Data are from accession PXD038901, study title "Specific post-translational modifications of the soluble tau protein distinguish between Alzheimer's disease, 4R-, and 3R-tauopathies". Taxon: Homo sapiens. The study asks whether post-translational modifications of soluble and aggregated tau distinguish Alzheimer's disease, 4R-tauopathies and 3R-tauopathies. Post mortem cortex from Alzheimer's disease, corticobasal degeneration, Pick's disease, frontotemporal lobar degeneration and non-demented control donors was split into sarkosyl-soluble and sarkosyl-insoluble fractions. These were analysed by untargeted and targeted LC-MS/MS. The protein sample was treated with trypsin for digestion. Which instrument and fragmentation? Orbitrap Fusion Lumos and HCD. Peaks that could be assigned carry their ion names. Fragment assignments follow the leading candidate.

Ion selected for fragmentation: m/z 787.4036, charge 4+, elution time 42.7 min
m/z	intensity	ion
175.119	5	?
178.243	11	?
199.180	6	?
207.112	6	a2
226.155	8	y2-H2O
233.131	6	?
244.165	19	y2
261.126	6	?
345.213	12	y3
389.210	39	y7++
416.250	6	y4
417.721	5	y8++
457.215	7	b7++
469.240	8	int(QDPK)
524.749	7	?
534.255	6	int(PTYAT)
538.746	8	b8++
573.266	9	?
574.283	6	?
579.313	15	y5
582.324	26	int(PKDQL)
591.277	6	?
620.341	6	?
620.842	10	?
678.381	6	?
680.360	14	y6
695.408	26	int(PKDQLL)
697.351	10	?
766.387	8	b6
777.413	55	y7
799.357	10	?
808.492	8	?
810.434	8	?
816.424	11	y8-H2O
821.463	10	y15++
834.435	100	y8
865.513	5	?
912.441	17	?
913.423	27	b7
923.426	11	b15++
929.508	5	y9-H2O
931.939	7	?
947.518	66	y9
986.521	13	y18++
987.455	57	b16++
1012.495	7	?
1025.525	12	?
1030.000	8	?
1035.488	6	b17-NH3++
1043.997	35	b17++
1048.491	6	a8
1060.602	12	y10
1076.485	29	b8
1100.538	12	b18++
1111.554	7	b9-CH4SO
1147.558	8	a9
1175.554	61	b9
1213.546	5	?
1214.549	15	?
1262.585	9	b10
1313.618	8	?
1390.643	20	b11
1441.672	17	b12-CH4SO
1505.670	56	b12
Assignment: AYLRDFM(+15.99)YVSQDPKDQLLLGPTYATPK [99%]
Modified residues: oxidation on M7
Elemental formula: C144H220N34O43S
Species: Homo sapiens
Measured neutral mass: 3145.585 Da
Stretches of unproven order: A1-F6, P13-D15, P26-K27